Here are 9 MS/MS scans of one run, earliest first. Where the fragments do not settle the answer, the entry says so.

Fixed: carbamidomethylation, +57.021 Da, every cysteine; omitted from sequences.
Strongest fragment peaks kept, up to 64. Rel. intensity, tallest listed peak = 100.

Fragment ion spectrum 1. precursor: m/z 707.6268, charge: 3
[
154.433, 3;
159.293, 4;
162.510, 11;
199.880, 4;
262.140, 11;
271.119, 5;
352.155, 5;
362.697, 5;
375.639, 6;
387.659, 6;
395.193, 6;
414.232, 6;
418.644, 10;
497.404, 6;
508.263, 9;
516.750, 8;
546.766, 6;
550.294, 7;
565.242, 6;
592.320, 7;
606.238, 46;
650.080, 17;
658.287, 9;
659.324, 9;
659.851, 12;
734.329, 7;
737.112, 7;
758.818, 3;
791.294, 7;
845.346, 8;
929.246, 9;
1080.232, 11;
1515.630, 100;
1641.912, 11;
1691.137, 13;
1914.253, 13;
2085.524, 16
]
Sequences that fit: {"GRS(ph)PQPPAEEEEEDIDDK": "90%"}
Modified residues: phosphorylation on S3
Explained intensity: 46%
Bond coverage: 5 of 17
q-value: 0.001
Protein match: Heterogeneous nuclear ribonucleoprotein U-like protein 1 (LOC113049740, A0A6P6KAI5)
Measured neutral mass: 2119.859 Da
Identified fragments: 262.140 y2, 352.155 b6 2+, 395.193 PPAE internal, 508.263 b5-H3PO4, 565.242 b10 2+, 606.238 b5, 734.329 y6, 845.346 y7-H2O, 1515.630 y13

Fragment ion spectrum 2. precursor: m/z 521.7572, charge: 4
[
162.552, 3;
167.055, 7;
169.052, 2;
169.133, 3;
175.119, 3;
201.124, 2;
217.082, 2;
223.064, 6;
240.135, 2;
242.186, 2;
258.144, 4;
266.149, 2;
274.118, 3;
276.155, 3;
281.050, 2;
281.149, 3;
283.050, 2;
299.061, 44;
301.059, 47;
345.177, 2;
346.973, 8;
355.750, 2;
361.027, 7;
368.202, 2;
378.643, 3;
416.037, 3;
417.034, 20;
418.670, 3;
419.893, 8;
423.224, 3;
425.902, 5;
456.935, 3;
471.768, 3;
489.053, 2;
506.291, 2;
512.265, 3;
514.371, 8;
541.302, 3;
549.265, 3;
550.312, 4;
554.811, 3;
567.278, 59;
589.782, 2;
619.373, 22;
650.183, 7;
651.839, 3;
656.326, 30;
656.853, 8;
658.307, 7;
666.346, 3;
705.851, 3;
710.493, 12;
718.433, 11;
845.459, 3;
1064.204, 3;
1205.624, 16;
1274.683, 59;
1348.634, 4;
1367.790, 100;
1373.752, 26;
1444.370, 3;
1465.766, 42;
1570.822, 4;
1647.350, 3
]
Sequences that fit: {"ESLKTDPNRLS(ph)PVGSFEK": "80%", "ESLKT(ph)DPNRLSPVGSFEK": "5%"}
Measured neutral mass: 2083.000 Da
Identified fragments (best match): 217.082 b2, 258.144 y2-H2O, 276.155 y2, 423.224 y3, 512.265 b9-H2O 2+, 541.302 b5-H2O, 549.265 y5-H2O, 567.278 y5, 656.326 b6-H2O, 656.853 y12-H3PO4 2+, 666.346 y6

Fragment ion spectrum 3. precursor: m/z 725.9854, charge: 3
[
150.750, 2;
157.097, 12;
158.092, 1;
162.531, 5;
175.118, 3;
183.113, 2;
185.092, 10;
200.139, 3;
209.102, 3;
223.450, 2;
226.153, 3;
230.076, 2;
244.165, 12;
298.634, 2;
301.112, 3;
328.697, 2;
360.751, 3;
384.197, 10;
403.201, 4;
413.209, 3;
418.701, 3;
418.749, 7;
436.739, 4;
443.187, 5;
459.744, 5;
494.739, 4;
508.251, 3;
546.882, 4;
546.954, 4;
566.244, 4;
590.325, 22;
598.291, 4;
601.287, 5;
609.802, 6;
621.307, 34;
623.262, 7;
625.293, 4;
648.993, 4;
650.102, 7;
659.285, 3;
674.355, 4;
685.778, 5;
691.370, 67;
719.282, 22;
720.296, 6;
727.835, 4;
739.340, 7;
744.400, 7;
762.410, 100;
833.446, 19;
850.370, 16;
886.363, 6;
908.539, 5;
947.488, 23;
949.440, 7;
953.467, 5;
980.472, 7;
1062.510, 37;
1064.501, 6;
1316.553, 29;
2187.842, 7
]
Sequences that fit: {"T(ph)GSRPGT(ph)PSIDNAATSNTLR": "50%", "TGS(ph)RPGT(ph)PSIDNAATSNTLR": "35%"}
Protein match: Transcription initiation factor IIF subunit alpha (LOC113045179, A0A6P6JN83)
Measured neutral mass: 2174.934 Da
Identified fragments (best match): 157.097 PS-CO internal, 158.092 y1-NH3, 175.118 y1, 185.092 PS internal, 230.076 DN internal, 301.112 DNA internal, 384.197 b4-H3PO4, 566.244 b11-H3PO4 2+, 590.325 y5, 623.262 b12-H3PO4 2+, 691.370 y6, 719.282 b7-H3PO4, 744.400 y7-H2O, 762.410 y7, 833.446 y8, 947.488 y9, 1062.510 y10, 1316.553 b13-H3PO4

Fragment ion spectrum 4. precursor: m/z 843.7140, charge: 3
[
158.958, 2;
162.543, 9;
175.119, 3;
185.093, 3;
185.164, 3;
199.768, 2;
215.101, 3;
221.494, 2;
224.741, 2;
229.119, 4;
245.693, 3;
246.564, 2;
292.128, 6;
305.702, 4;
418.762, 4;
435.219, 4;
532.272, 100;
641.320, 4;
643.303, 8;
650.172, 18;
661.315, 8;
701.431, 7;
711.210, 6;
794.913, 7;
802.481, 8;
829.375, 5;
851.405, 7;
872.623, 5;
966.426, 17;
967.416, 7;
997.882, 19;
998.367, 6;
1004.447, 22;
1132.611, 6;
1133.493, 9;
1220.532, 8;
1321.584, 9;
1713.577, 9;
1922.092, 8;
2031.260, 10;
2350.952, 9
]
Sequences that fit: {"LKGSS(ph)QGLDLETSEDDLEPSNSK": "45%", "LKGS(ph)SQGLDLETSEDDLEPSNSK": "40%"}
Protein match: Pleckstrin homology domain-containing family O member 2-like (LOC113105660, A0A6P6PQQ8)
Measured neutral mass: 2528.120 Da
Identified fragments (best match): 185.093 PS internal, 229.119 LD internal, 435.219 y4, 532.272 y5, 643.303 y6-H2O, 661.315 y6, 829.375 b16-H3PO4 2+, 851.405 b8, 966.426 b9, 1004.447 y9, 1133.493 y10, 1220.532 y11, 1321.584 y12

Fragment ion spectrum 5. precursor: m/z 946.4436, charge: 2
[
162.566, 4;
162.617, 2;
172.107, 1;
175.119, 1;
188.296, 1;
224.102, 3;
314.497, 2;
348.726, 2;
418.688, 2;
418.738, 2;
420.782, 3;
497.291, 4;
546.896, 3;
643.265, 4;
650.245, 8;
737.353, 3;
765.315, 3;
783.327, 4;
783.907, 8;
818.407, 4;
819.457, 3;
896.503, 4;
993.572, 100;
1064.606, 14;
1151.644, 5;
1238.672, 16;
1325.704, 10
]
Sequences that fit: {"ASS(ph)PGSSSSAPPPSVLLDR": "90%", "AS(ph)SPGSSSSAPPPSVLLDR": "10%"}
Modified residues: phosphorylation on S3
Explained intensity: 77%
Bond coverage: 7 of 18
Protein match: DmX-like protein 2 isoform X1 (LOC113118577, A0A6P6RDV3)
Measured neutral mass: 1890.873 Da
Identified fragments (best match): 175.119 y1, 497.291 y9 2+, 643.265 b8-H3PO4, 783.907 y16 2+, 818.407 y17-H3PO4 2+, 993.572 y9, 1064.606 y10, 1151.644 y11, 1238.672 y12, 1325.704 y13

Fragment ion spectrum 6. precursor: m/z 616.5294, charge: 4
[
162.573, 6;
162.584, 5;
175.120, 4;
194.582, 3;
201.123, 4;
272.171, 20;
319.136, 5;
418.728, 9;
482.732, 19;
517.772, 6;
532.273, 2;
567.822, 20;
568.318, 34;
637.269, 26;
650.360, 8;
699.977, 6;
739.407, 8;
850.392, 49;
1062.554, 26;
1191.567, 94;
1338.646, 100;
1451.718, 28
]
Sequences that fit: {"RNEESPHIVEFLMEDPST(ph)PR": "60%", "RNEESPHIVEFLMEDPS(ph)TPR": "30%"}
Protein match: Cullin-9 isoform X1 (cul9, A0A6P6L993)
Measured neutral mass: 2462.088 Da
Identified fragments (best match): 175.120 y1, 272.171 y2, 319.136 y5 2+, 637.269 y5, 850.392 b7, 1062.554 b9, 1191.567 b10, 1338.646 b11, 1451.718 b12

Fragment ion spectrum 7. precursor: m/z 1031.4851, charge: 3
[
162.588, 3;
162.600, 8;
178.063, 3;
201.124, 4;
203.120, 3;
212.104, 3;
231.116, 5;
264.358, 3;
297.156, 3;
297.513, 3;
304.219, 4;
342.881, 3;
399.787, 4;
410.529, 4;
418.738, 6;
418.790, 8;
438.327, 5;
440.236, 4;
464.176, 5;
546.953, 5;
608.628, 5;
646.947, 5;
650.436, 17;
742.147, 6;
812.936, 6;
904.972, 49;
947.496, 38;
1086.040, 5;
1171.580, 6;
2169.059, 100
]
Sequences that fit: {"DLNS(ph)SLDVSCLPSPTAALSHPGLAAFSER": "20%", "DLNSS(ph)LDVSCLPSPTAALSHPGLAAFSER": "20%", "DLNSSLDVS(ph)CLPSPTAALSHPGLAAFSER": "15%"}
Measured neutral mass: 3091.433 Da
Identified fragments (best match): 201.124 a2, 812.936 y16 2+, 904.972 y18 2+, 947.496 y9, 1171.580 y11, 2169.059 y21

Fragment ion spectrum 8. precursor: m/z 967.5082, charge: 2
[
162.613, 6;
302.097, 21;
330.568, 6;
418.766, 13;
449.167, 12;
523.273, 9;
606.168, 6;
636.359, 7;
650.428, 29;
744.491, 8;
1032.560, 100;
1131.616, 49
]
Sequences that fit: {"DGEFLQIVPADILTTSSK": "90%"}
Modified residues: none
Explained intensity: 75%
Bond coverage: 6 of 17
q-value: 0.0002
Protein match: Semaphorin-4G-like (LOC113063653, A0A6P6LZ77)
Measured neutral mass: 1933.002 Da
Identified fragments: 302.097 b3, 449.167 b4, 523.273 y5, 636.359 y6, 1032.560 y10, 1131.616 y11

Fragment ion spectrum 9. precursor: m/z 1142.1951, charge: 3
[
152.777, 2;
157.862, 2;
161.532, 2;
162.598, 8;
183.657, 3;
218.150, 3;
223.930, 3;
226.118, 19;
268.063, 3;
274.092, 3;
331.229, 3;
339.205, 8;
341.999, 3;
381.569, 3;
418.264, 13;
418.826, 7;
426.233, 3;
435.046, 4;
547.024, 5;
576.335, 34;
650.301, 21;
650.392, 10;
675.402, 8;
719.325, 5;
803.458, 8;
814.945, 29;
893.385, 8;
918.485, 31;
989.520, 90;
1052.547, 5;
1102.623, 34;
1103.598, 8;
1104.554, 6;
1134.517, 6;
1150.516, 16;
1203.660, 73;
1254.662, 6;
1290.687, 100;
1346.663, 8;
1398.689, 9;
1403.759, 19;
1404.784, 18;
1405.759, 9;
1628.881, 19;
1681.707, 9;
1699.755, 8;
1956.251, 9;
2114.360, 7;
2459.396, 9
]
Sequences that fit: {"RLS(ph)NVS(ph)SSGSINMTDSPQLSTLADQVSASLAK": "40%", "RLS(ph)NVSSS(ph)GSINMTDSPQLSTLADQVSASLAK": "20%", "RLS(ph)NVSS(ph)SGSINMTDSPQLSTLADQVSASLAK": "15%", "RLS(ph)NVSSSGS(ph)INMTDSPQLSTLADQVSASLAK": "10%"}
Protein match: Microtubule-associated protein tau-like isoform X1 (LOC113048151, A0A6P6K088)
Measured neutral mass: 3423.563 Da
Identified fragments (best match): 218.150 y2, 226.118 PQ internal, 331.229 y3, 339.205 PQL internal, 418.264 y4, 426.233 SPQL internal, 576.335 y6, 650.301 b5, 675.402 y7, 719.325 b6-H3PO4, 803.458 y8, 814.945 y16 2+, 893.385 b8-H3PO4, 918.485 y9, 989.520 y10, 1102.623 y11, 1150.516 b11-H3PO4, 1203.660 y12, 1290.687 y13, 1403.759 y14, 1628.881 y16

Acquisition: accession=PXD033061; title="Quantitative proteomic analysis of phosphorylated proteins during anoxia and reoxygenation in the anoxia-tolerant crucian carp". Sample origin: Carassius carassius. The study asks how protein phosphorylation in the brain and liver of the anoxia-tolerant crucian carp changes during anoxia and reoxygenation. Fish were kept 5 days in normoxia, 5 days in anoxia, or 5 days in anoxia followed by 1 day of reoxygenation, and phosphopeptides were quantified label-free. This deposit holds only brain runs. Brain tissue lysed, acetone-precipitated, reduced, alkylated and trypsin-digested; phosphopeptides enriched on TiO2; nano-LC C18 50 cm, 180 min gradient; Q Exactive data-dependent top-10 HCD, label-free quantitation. Sample conditions: material: brain; extract: phosphopeptides (TiO2 enrichment). Protein cleavage by trypsin. Acquisition instrument: Q Exactive.